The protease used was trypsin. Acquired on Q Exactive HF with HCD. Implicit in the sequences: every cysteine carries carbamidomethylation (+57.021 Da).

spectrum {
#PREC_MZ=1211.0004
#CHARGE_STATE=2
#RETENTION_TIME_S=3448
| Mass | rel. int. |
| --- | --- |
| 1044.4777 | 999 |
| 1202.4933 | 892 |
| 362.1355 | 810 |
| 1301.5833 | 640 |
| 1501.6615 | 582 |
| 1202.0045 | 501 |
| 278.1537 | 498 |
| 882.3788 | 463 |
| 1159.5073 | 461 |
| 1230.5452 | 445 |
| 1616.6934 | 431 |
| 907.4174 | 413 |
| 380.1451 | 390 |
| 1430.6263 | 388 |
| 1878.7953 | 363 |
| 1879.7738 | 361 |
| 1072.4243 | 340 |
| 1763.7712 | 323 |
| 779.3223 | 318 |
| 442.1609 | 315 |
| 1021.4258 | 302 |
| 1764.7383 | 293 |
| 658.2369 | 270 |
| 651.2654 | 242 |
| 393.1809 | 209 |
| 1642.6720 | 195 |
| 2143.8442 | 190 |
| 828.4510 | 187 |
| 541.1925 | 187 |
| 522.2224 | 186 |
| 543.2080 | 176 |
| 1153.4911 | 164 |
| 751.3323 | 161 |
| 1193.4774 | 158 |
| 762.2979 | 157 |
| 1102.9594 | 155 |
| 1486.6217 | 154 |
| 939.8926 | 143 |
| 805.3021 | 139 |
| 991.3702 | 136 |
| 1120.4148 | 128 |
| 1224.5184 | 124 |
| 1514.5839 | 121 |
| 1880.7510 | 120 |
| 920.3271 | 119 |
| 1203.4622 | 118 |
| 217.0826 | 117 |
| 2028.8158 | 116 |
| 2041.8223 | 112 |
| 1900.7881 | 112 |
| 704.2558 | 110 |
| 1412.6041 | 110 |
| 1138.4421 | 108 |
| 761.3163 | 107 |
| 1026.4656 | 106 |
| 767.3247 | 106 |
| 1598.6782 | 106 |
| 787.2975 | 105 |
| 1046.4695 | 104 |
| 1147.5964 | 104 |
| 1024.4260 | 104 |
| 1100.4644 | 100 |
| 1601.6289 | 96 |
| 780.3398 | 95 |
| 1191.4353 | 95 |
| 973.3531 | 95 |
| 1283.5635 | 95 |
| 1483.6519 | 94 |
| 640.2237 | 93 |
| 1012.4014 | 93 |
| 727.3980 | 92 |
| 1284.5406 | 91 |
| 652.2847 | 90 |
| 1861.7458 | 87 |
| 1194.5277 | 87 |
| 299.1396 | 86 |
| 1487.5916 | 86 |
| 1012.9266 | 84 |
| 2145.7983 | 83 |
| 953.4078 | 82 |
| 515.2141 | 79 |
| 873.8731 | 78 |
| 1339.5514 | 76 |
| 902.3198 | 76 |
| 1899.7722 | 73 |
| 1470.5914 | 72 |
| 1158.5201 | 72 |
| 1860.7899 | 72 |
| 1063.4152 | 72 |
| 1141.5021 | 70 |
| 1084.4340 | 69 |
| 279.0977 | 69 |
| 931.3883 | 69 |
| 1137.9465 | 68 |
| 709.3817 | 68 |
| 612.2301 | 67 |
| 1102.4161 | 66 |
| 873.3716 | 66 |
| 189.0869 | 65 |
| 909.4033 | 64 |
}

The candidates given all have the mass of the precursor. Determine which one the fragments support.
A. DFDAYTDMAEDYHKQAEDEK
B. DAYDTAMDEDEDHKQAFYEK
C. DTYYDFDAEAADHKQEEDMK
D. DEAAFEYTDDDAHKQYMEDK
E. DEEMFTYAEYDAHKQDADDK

Chosen: C (DTYYDFDAEAADHKQEEDMK). The matched b and y ions number 4 for A, 3 for B, 37 for C, 4 for D and 3 for E.

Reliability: high
Explained peaks: 1044.4777 (y8), 1202.4933 (precursor-NH3++), 362.1355 (b3-H2O), 1301.5833 (y11), 1501.6615 (y13), 1202.0045 (precursor-H2O++), 278.1537 (y2), 882.3788 (y15++), 1159.5073 (y9), 1230.5452 (y10), 1616.6934 (y14), 907.4174 (y7), 380.1451 (b3), 1430.6263 (y12), 1878.7953 (y16), 1072.4243 (b18++), 1763.7712 (y15), 779.3223 (y6), 442.1609 (int(YYD)), 1021.4258 (y17++), 658.2369 (b5), 651.2654 (y5), 393.1809 (y3), 1642.6720 (b14), 2143.8442 (b18), 541.1925 (int(YDFD)), 522.2224 (y4), 543.2080 (b4), 1153.4911 (y19++), 751.3323 (y13++), 762.2979 (y6-NH3), 1102.9594 (y18++), 939.8926 (y16++), 805.3021 (b6), 991.3702 (b8), 1120.4148 (b9), 1514.5839 (b13), 920.3271 (b7), 217.0826 (b2), 2028.8158 (b17), 1900.7881 (b16 isotope), 1412.6041 (y12-H2O), 1138.4421 (b19++ isotope), 761.3163 (y6-H2O), 1026.4656 (y8-H2O), 1598.6782 (y14-H2O), 787.2975 (b6-H2O), 1191.4353 (b10), 973.3531 (b8-H2O), 1283.5635 (y11-H2O), 1483.6519 (y13-H2O), 640.2237 (b5-H2O), 1284.5406 (y11-NH3), 1861.7458 (y16-NH3), 1012.9266 (y17-NH3++), 515.2141 (a4), 873.8731 (y15-NH3++), 902.3198 (b7-H2O), 1899.7722 (b16), 1860.7899 (y16-H2O), 1063.4152 (b18-H2O++), 1141.5021 (y9-H2O), 279.0977 (int(YD)), 931.3883 (y16-NH3++), 1137.9465 (b19++), 1102.4161 (b9-H2O), 873.3716 (y15-H2O++), 189.0869 (a2)